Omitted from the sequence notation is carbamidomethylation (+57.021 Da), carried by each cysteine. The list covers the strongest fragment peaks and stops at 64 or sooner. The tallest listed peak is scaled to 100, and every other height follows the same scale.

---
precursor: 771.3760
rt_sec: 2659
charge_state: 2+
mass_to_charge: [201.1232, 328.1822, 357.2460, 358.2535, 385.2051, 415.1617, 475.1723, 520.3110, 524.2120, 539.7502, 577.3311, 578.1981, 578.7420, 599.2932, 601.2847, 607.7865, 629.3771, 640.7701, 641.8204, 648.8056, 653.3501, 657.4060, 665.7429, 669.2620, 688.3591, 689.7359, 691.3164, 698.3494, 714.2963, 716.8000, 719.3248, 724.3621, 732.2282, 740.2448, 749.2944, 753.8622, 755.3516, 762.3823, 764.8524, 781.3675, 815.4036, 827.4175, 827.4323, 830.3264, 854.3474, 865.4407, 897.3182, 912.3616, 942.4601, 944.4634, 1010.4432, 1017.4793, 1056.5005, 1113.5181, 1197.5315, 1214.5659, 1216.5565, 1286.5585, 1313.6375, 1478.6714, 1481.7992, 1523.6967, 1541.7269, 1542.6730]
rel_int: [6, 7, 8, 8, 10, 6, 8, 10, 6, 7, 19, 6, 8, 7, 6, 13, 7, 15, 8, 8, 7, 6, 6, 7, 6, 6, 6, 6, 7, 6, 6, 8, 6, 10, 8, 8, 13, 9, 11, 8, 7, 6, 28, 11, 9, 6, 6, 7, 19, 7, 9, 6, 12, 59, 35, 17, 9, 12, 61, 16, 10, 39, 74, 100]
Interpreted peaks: [(357.2460, "y3 +PIK"), (520.3110, "y4 +Y"), (577.3311, "y5 +G"), (827.4323, "y7 +SY"), (942.4601, "y8 +D"), (1056.5005, "y9 +N"), (1113.5181, "y10 +G"), (1214.5659, "y11 +T"), (607.7865, "y11(2+)"), (1313.6375, "y12 +V"), (328.1822, "b3 +EVV"), (1197.5315, "y11-NH3"), (648.8056, "y12-NH3(2+)"), (698.3494, "y13-NH3(2+)"), (201.1232, "a2"), (762.3823, "prec-H2O(2+)")]
Proposed peptide: EVVTGNDSYGYPIK (confidence 0.99)
Bond coverage: 9 of 13; Neutral mass: 1540.737 Da

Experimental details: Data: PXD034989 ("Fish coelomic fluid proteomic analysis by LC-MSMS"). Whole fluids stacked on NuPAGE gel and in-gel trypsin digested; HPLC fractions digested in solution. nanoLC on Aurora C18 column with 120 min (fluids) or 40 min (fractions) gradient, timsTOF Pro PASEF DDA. The protease used was trypsin. Data were collected on timsTOF Pro.